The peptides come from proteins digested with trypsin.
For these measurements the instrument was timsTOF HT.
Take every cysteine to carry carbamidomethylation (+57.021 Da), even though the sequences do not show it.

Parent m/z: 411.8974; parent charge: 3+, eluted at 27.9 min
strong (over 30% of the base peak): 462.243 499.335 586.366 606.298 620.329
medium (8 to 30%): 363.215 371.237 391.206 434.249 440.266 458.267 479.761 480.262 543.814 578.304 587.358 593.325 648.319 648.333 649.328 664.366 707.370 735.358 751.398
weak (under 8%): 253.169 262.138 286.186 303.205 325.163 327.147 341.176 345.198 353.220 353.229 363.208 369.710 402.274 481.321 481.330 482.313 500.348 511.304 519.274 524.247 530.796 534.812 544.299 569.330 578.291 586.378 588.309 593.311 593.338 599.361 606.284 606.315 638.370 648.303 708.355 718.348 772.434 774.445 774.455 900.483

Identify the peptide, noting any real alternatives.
{"RSFAWSPVRK": "95%"}

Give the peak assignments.
286.186: y(2)-NH3 | 353.229: int(PVR) | 363.215: a(3) | 391.206: b(3) | 434.249: a(4) | 462.243: b(4) | 481.321: y(4)-H2O | 482.313: y(4)-NH3 | 499.335: y(4) | 544.299: b(9)++ | 569.330: y(5)-NH3 | 586.366: y(5) | 620.329: a(5) | 648.319: b(5) | 735.358: b(6) | 772.434: y(6)